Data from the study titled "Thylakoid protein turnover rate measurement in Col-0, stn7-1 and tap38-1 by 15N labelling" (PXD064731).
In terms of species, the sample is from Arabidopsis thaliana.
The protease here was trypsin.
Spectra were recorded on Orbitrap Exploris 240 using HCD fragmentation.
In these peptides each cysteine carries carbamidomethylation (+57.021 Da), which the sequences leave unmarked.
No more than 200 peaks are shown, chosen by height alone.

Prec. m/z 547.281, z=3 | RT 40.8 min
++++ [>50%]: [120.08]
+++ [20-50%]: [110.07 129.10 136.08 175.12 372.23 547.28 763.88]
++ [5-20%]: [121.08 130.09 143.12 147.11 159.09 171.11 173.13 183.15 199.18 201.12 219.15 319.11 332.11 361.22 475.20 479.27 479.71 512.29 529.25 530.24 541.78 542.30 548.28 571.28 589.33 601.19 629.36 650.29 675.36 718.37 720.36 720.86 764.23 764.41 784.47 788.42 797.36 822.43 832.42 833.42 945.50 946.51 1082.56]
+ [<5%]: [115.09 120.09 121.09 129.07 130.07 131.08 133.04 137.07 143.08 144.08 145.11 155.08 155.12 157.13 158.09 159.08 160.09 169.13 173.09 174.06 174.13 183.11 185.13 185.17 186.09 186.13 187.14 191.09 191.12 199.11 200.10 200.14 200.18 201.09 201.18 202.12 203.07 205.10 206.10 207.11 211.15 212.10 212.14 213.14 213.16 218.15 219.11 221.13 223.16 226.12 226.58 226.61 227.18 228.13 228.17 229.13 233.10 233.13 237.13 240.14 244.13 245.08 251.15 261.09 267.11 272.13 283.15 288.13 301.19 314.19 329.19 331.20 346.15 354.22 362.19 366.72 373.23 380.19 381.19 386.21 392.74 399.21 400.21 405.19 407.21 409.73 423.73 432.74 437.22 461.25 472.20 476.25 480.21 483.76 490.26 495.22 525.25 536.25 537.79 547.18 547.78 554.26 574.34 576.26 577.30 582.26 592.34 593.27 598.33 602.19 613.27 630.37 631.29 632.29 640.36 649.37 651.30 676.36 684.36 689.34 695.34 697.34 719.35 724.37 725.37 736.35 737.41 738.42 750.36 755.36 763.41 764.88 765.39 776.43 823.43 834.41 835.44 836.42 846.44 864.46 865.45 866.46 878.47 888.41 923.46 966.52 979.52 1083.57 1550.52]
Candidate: LSDELHLNEIDSVR - 99%
Formula: C69H114N20O26 | Bonds covered: 11 of 13 | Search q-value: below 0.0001 | Residues the ladder does not order: D3-E4, S12-V13
Interpreted peaks: imm. H (110.07); y1-NH3 (158.09); a2 (173.13); y1 (175.12); b2-H2O (183.11); b2 (201.12); int SDE (332.11); y3 (361.22); int ELH (380.19); y4 (476.25); int DELH (495.22); y9 2+ (541.78); prec 3+ (547.28); y5 (589.33); y10 2+ (598.33); b6 (695.34); y6 (718.37); y12 2+ (720.36); y12 2+ iso1 (720.86); b13-H2O 2+ (724.37); y13-NH3 2+ (755.36); y13 2+ (763.88); y7 (832.42); y7 iso1 (833.42); y8 (945.50); y8 iso1 (946.51); y9 (1082.56)